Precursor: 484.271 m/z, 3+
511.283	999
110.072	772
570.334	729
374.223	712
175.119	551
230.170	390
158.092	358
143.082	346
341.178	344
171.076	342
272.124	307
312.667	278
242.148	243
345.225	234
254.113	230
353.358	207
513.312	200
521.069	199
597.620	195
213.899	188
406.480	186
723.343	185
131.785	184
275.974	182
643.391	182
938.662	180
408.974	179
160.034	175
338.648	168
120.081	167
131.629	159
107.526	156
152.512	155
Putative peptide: (+229.16)-SGHP(+15.99)GTVGPAGLR
Assignment confidence: good, 90%
Runners-up: none close
Mods: a TMT 6/10/11-plex tag on the N-terminus and oxidation on P4
Elemental formula: C59[13C]4H104N19[15N]O19
Share of listed intensity explained: 70%
Source protein: Collagen alpha-2(I) chain (COL1A2, Q28668)
Taxon: Oryctolagus cuniculus
Observed mass: 1449.791 Da
Annotated peaks: 110.072 = immonium H | 143.082 = int(P(+15.99)G-28) | 158.092 = y1-17 | 171.076 = int(P(+15.99)G) | 175.119 = y1 | 230.170 = cleaved tag | 242.148 = int(AGL) | 254.113 = int(P(+15.99)GT-18) | 272.124 = int(P(+15.99)GT) | 312.667 = b4(2+) | 341.178 = b5(2+) | 345.225 = y3 | 374.223 = b2 | 511.283 = b3 | 513.312 = y5 | 570.334 = y6

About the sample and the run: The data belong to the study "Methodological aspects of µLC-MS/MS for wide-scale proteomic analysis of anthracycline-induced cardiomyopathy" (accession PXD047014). The biological material was derived from Oryctolagus cuniculus. The study tests whether microflow LC-MS/MS can replace nanoflow LC-MS/MS for deep TMT-based proteomics, applied to rabbit left ventricular myocardium from severe daunorubicin-induced cardiomyopathy. Three daunorubicin-treated and three saline control rabbits were TMT-labelled, pooled, and analysed after 1D or 2D (high-pH fractionation) separation. Sample conditions: strain: New Zealand White; material: left ventricular myocardium; tmt channels: daunorubicin-treated and saline control, 3 animals each. Digest: trypsin. Fragmentation: HCD; instrument: Q Exactive.